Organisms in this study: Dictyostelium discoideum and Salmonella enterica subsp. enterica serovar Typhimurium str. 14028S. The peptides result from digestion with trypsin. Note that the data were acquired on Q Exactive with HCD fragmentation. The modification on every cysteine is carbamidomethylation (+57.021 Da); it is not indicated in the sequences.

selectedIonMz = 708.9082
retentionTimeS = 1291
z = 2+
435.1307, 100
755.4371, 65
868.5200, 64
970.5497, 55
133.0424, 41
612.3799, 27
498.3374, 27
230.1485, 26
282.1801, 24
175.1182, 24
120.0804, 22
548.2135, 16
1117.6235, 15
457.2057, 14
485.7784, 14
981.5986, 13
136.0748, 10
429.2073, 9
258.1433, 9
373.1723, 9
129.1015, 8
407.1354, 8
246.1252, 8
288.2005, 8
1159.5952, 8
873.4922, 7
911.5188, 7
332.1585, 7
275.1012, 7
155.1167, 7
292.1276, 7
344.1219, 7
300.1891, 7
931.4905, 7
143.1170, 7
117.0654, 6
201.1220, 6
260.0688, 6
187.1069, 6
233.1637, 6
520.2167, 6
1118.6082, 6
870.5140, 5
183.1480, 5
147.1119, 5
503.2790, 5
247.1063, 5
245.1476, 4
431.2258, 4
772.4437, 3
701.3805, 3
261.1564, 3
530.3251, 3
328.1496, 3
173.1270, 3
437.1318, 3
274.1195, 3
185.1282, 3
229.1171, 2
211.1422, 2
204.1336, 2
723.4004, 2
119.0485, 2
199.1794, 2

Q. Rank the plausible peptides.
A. VSIFPTEILELR
Confidence: very strong

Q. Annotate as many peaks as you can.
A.
120.08 imm F
175.12 y1
187.11 b2
282.18 b3-18
288.20 y2
300.19 b3
328.15 PTE internal
485.78 y8(2+)
530.33 y4
772.44 y6
873.49 y7
970.55 y8
1117.62 y9

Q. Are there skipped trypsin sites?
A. There are none.